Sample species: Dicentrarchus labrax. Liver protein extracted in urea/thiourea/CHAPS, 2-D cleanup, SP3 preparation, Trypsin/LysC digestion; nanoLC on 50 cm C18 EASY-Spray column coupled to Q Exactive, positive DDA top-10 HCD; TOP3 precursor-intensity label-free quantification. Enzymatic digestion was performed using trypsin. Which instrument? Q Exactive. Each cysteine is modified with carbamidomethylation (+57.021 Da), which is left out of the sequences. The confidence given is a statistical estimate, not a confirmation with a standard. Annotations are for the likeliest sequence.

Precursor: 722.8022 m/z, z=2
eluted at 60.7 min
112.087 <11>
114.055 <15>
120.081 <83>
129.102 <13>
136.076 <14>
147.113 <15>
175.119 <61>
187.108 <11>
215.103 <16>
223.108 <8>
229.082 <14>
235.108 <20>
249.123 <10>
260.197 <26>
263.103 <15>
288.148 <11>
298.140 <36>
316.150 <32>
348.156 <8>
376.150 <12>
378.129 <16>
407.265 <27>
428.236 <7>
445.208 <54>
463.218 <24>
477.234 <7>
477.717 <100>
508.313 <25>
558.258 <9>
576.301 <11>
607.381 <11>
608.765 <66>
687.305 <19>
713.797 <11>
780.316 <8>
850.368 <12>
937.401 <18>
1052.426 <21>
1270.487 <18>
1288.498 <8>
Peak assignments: 175.119: y1+, 477.717: y7++, 608.765: y9++, 114.055: b1+, 229.082: b2+, 376.150: b3+, 1270.487: b10+, 428.236: y3-H2O+, 558.258: y4-NH3+, 687.305: y5-NH3+, 850.368: y6-NH3+, 937.401: y7-NH3+, 1052.426: y8-NH3+, 348.156: a3+, 713.797: p-H2O++, 235.108: internal-DF-CO, 263.103: internal-DF, 378.129: internal-DFD, 112.087: immonium R-NH3, 120.081: immonium F, 136.076: immonium Y
First choice: [+42.0106]-ADFDSYEERDR
Match confidence: 99%
Other contenders: n/a
Mods: acetylation on the N-terminus | Chemical formula: C60H85N17O25 | Intensity explained: 61% | Backbone bonds with an ion: 5 of 10 | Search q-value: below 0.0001 | Order not shown by the fragments: S5-D10